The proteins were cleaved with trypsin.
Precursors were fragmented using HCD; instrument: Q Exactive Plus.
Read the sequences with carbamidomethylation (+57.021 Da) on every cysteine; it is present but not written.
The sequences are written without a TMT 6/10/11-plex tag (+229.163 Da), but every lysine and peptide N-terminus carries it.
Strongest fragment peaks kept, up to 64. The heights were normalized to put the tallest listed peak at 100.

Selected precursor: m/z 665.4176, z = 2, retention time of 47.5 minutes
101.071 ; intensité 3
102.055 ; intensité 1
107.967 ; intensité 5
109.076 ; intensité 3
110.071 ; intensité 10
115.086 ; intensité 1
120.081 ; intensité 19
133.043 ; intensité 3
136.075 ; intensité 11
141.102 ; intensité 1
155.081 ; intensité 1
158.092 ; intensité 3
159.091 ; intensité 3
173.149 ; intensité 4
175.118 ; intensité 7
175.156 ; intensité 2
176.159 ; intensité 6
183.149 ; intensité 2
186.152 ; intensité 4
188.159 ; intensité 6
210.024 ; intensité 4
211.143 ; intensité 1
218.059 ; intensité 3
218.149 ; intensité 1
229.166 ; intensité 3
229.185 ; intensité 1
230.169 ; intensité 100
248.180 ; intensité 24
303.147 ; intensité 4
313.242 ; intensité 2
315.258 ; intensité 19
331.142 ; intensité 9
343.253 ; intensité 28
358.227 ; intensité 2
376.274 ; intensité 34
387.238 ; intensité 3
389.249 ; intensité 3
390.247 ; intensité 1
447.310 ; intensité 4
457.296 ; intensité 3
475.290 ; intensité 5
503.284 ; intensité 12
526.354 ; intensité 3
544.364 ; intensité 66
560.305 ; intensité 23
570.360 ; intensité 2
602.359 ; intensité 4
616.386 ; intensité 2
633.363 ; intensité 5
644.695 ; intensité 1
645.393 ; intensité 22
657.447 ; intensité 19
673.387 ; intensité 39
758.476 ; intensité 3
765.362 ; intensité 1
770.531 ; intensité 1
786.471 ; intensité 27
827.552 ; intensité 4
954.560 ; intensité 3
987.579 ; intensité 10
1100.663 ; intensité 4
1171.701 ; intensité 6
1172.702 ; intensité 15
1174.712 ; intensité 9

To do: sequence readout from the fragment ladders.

With a charge of 2+, the precursor at m/z 665.4176 amounts to 1328.821 Da as a neutral molecule.

Reading the y ions from the C-terminus, with water plus a proton (19.018) as the start:
y1 376.274: +357.256 = K(+229.16)
y2 447.310: +71.036 = A
y3 544.364: +97.054 = P
y4 657.447: +113.083 = L/I
y5 770.531: +113.084 = L/I
y6 827.552: +57.021 = G
y7 987.579: +160.027 = C(+57.02)
End of the y ladder to MH+: 342.25 = L/I with the terminal +229.16

b series from the N-terminal end, starting value H+ (1.007):
b1 343.253: +342.246 = L/I with the terminal +229.16
b2 503.284: +160.031 = C(+57.02)
b3 560.305: +57.021 = G
b4 673.387: +113.082 = L/I
b5 786.471: +113.084 = L/I
b7 954.560: +168.089 = a gap that may be A + P (this step gives no order)
End of the b ladder to MH+ - H2O: 357.26 = K(+229.16)

LCGILPAK is the matched peptide, and its calculated mass is 1328.826 Da. The ladders do not distinguish L from I.

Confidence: secure, 99%
Labelled peaks:
C(cam) immonium: 133.043
int(LP-CO): 183.149
int(LP): 211.143
int(CG): 218.059
cleaved tag: 230.169
a1: 315.258
int(CGI): 331.142
b1: 343.253
y1: 376.274
y2: 447.310
a2: 475.290
b2: 503.284
y3-H2O: 526.354
y3: 544.364
b3: 560.305
a4: 645.393
y4: 657.447
b4: 673.387
a5: 758.476
y5: 770.531
b5: 786.471
y6: 827.552
b7: 954.560
y7: 987.579